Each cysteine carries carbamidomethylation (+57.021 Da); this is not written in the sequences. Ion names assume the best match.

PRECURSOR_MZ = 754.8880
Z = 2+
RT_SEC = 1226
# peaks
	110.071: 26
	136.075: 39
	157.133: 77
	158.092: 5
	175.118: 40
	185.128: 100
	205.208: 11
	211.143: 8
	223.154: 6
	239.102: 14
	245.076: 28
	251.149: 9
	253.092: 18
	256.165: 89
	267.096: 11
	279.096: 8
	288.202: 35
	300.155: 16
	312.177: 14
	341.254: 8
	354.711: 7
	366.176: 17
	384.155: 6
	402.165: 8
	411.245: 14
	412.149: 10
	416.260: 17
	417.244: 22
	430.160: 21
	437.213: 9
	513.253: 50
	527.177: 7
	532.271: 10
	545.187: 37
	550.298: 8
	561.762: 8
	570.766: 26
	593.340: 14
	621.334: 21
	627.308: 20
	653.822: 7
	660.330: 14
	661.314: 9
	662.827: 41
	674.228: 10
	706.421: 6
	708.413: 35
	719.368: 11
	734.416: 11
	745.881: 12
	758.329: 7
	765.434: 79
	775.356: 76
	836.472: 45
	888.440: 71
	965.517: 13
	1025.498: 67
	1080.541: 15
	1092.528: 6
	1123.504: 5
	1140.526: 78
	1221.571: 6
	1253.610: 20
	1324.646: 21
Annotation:
  175.12 y1 +R
  288.20 y2 +L
  417.24 y3 +Q[Deamidated]
  532.27 y4 +D
  661.31 y5 +E
  775.36 y6 +N
  888.44 y7 +L
  1025.50 y8 +H
  513.25 y8++
  1140.53 y9 +D
  570.77 y9++
  1253.61 y10 +I
  627.31 y10++
  1324.65 y11 +A
  662.83 y11++
  719.37 y12++ +L
  185.13 b2 +AL
  256.17 b3 +A
  621.33 b6 +IDH
  734.42 b7 +L
  1092.53 b10 +NED
  1221.57 b11 +Q[Deamidated]
  158.09 y1-NH3
  758.33 y6-NH3
  1123.50 y9-NH3
  561.76 y9-H2O++
  653.82 y11-H2O++
  157.13 a2
  593.34 a6
  706.42 a7
  745.88 parent-H2O++
  223.15 int. HL-CO
  245.08 int. ED
  251.15 int. HL
  253.09 int. DH
  300.16 int. AID
  366.18 int. IDH
  437.21 int. AIDH
  110.07 Imm-H
Putative peptide: ALAIDHLNEDQ[Deamidated]LR
Assignment confidence: 98%
Molecular formula: C64H105N19O23
Theoretical neutral mass: 1507.7631 Da
Precursor mass error: -1.1 ppm
Share of listed intensity explained: 71%
Cleavages seen: 12 of 12
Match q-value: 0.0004
From protein: Troponin T, cardiac muscle (Tnnt2, P50752)
Organism: Mus musculus
Neutral mass: 1507.761 Da

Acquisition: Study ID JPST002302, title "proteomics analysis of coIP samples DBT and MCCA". The origin of the sample is Mus musculus. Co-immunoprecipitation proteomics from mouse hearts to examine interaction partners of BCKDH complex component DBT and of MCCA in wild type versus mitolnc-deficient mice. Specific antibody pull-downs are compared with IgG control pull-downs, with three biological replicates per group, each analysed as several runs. Sample conditions: genotype: wild type; treatment: anti-MCCA antibody pull-down. Digested with trypsin. Spectra from Q Exactive, fragmentation method HCD.